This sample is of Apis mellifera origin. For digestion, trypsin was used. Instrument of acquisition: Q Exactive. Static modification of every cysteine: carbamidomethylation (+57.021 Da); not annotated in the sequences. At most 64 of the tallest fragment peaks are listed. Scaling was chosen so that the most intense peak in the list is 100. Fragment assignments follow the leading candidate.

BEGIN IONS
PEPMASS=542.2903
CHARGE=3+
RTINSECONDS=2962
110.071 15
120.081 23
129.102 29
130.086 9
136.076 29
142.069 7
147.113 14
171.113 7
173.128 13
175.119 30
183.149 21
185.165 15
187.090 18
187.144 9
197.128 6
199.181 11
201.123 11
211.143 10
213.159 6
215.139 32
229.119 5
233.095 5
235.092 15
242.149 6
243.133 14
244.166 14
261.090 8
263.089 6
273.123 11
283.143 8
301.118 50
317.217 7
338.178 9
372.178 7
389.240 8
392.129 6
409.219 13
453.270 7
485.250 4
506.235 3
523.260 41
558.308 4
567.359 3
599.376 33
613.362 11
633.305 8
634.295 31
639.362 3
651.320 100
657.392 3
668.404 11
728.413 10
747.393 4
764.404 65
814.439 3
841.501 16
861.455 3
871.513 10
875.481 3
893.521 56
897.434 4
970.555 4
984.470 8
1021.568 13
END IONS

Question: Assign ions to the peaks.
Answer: 110.07: Imm-H, 129.10: y(1)-18, 130.09: y(1)-17, 147.11: y(1), 235.09: a(2), 263.09: b(2), 317.22: y(3), 392.13: b(3), 567.36: y(5), 668.40: y(6), 893.52: y(8), 1021.57: y(10)

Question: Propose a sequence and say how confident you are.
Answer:
- MMEVLGAPQTHLGLK (almost certain)

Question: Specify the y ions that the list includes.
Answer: y1, y3, y5, y6, y8 and y10.

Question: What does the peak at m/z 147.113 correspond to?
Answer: The identity of the m/z 147.113 peak is y(1): the last residue (K), charge 1+.

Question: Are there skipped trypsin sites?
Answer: Missed cleavages: none.